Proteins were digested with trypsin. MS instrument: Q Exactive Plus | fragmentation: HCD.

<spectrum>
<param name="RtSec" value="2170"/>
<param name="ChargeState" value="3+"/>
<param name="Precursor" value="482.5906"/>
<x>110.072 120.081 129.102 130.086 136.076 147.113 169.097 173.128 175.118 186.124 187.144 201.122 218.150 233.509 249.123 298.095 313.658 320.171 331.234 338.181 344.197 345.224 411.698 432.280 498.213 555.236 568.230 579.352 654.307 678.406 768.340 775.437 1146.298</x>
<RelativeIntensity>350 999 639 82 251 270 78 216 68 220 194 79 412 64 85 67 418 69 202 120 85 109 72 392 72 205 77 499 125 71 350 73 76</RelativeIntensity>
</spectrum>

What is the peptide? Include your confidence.
TVHC[Carbamidomethyl]GVNVFTLAK
P(correct): 99%
Next best: -

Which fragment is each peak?
y1: 147.113
y2: 218.150
y3: 331.234
y4: 432.280
y5: 579.352
y6: 678.406
b2: 201.122
b3: 338.181
b4: 498.213
b5: 555.236
b6: 654.307
b7: 768.340
y1-H2O: 129.102
y1-NH3: 130.086
y7-NH3: 775.437
b3-H2O: 320.171
a2: 173.128
int FT: 249.123
int HC[Carbamidomethyl]: 298.095
imm(H): 110.072
imm(F): 120.081

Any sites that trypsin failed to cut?
No missed sites.

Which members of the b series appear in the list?
b2, b3, b4, b5, b6 and b7.

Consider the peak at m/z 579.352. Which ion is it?
The signal at m/z 579.352 is annotated y5: the last 5 residues (FTLAK), charge 1+.

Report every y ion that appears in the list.
y1, y2, y3, y4, y5 and y6.